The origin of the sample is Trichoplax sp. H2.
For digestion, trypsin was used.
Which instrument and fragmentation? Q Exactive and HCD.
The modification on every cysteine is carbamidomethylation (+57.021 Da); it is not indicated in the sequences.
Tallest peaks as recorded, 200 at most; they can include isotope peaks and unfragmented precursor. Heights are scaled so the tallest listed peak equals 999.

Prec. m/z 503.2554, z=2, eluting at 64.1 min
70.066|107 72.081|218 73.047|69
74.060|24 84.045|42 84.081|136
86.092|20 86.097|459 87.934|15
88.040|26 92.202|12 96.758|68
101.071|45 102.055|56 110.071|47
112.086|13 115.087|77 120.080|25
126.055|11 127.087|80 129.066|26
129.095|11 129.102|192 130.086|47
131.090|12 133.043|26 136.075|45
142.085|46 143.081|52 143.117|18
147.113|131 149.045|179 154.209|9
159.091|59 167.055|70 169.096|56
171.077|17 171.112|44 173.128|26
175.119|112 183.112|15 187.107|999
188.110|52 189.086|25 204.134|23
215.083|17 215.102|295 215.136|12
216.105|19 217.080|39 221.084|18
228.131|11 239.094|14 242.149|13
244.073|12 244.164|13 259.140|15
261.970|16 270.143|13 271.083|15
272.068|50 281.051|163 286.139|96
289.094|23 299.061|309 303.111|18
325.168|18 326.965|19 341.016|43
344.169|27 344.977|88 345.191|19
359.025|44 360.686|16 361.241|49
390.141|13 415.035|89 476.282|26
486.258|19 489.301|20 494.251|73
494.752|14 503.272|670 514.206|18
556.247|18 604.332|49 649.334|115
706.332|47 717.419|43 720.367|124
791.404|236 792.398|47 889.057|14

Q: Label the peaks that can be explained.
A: 147.113: y1 +K, 361.241: y3 +TL, 489.301: y4 +Q, 649.334: y5 +C, 325.168: y5^2+, 720.367: y6 +A, 360.686: y6^2+, 791.404: y7 +A, 215.102: b2 +DV, 286.139: b3 +A, 129.102: y1-18, 130.086: y1-17, 88.040: a1, 187.107: a2, 494.251: p-18^2+, 115.087: internal AA-28, 143.081: internal AA, 143.117: internal VA-28, 171.112: internal VA, 215.136: internal TL, 242.149: internal VAA, 289.094: internal CQ, 303.111: internal AAC, 390.141: internal CQT, 72.081: immonium V, 74.060: immonium T, 84.045: immonium Q-17, 84.081: immonium K-17, 86.097: immonium L/I, 101.071: immonium Q, 133.043: immonium C(cam), 131.090: y1-17 iso1, 188.110: a2 iso1, 216.105: b2 iso1, 494.752: p-18^2+ iso1

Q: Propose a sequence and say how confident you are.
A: DVAACQTLK (0.99)

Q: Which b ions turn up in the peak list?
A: b2 and b3.

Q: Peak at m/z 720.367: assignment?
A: You are looking at y6 at m/z 720.367, which corresponds to the last 6 residues (ACQTLK), charge 1+.

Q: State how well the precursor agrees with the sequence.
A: The calculated value is m/z 503.2553, and the resulting error is +0.2 ppm.

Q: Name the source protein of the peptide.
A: Expressed protein (TRIADDRAFT_63795, B3RTA4, Trichoplax adhaerens), residues 104 to 112.